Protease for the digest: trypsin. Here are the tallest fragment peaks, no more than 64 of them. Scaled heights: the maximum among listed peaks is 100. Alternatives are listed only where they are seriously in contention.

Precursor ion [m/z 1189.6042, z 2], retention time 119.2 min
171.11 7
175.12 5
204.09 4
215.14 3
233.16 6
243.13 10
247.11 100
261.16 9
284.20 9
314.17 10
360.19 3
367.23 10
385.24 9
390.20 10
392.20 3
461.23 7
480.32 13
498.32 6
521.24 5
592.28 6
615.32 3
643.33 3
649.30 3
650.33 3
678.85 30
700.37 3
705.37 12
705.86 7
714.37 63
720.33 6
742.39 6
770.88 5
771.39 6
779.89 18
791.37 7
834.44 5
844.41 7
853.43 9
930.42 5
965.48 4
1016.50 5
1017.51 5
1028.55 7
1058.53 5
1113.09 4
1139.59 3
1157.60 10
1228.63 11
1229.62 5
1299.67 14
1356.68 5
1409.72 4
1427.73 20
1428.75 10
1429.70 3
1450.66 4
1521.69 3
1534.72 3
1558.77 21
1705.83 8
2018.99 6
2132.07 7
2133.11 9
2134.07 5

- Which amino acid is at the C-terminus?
  M (methionine).

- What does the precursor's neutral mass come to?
  By the relation M = (m/z − 1.00728) × 2, M is 2377.194 Da.

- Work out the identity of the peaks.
  y2 +PM 247.11
y3 +I 360.19
b2 +AV 171.11
b3 +L 284.20
b4 +T 385.24
b5 +I 498.32
b7 +DE 742.39
b10 +KGT 1028.55
b11 +E 1157.60
b12 +A 1228.63
b13 +A 1299.67
b13^2 650.33
b14 +G 1356.68
b14^2 678.85
b15 +A 1427.73
b15^2 714.37
b16 +M 1558.77
b16^2 779.89
b17 +F 1705.83
b17^2 853.43
b20 +LEA 2018.99
b21 +I 2132.07
b4-H2O 367.23
b5-H2O 480.32
b11-H2O 1139.59
b15-H2O 1409.72
b15-H2O^2 705.37
b15-NH3^2 705.86
b16-H2O^2 770.88
b16-NH3^2 771.39
b17-H2O^2 844.41
b19-H2O^2 965.48
int(LT) 215.14
int(FL-CO) 233.16
int(LE) 243.13
int(FL) 261.16
int(LEA) 314.17
int(FLE) 390.20
int(MFL) 392.20
int(FLEA) 461.23

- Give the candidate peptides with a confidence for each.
    AVLTIDEKGTEAAGAMFLEAIPM - 99%

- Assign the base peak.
  The signal at m/z 247.11 is annotated y2: the last 2 residues (PM), charge 1+.

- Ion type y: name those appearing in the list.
  y2 and y3.

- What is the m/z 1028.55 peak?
  The m/z 1028.55 peak is b10, meaning the first 10 residues (AVLTIDEKGT), charge 1+.

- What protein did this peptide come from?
  Alpha-1-antitrypsin (SERPINA1, P01009, Homo sapiens), residues 360 to 382.